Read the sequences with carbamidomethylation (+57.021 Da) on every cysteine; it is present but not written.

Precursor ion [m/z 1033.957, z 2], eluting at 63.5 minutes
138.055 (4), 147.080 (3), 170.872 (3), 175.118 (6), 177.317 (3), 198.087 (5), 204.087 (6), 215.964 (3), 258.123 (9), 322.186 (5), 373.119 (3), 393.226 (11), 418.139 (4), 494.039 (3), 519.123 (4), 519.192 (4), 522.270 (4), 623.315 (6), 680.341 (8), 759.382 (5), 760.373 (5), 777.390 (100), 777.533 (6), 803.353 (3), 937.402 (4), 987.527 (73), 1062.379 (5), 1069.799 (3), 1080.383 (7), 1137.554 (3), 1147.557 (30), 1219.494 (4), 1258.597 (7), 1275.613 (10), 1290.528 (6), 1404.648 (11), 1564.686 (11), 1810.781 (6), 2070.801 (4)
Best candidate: AWGSTCEQCPLPGTEAFR
ID confidence: almost certain
Modifications: only the fixed ones
Bonds covered: 13 of 17
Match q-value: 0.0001
Taxon: Mus musculus
Observed mass: 2065.899 Da
Order taken from the database: A1-W2, G3-T5, P10-L11
Fragment annotation:
y7 777.390
y9 987.527
y10 1147.557
y13 1564.686
y12 1404.648
y3 393.226
y11 1275.613
b2 258.123
y6 680.341
y11-17 1258.597
b9 1080.383
y1 175.118
b11 1290.528
y5 623.315
y7-18 759.382
y7-17 760.373
y2 322.186
b9-18 1062.379
y4 522.270
int. CEQ 418.139

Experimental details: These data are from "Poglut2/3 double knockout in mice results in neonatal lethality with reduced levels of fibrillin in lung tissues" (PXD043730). Source species: Mus musculus. Digestion: trypsin. Instrument: Q Exactive (fragmentation by HCD).